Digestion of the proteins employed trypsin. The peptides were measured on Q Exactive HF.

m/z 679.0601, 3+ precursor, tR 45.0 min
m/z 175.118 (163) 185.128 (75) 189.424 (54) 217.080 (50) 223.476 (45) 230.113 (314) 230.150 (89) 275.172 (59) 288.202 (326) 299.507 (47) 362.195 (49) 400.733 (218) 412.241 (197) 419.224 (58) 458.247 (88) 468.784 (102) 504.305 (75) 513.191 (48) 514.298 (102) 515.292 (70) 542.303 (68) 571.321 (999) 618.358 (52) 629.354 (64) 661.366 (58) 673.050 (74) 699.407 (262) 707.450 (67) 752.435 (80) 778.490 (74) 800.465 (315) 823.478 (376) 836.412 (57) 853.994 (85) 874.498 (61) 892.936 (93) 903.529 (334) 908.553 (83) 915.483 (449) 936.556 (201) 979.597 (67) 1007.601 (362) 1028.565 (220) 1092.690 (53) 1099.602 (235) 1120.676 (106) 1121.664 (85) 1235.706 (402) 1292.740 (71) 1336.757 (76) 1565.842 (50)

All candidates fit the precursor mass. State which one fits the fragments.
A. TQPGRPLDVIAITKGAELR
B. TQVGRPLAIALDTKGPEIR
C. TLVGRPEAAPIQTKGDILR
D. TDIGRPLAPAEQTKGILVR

Answer B: TQVGRPLAIALDTKGPEIR. Per candidate, the matched b and y ions number 5 for A, 27 for B, 3 for C and 2 for D.

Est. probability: 99%
Explained peaks: y1 (175.118), internal-LA (185.128), internal-DT (217.080), b2 (230.113), internal-TK (230.150), y2 (288.202), y7(2+) (400.733), b8(2+) (412.241), y8(2+) (458.247), b9(2+) (468.784), b10(2+) (504.305), y4 (514.298), b5 (542.303), y5 (571.321), b12(2+) (618.358), precursor-H2O(3+) (673.050), y6 (699.407), b7 (752.435), y7 (800.465), b8 (823.478), y16(2+) (853.994), b17(2+) (874.498), y17(2+) (903.529), y8 (915.483), b9 (936.556), a10 (979.597), b10 (1007.601), y9 (1028.565), a11 (1092.690), y10 (1099.602), b11 (1120.676), b12 (1235.706), b13 (1336.757)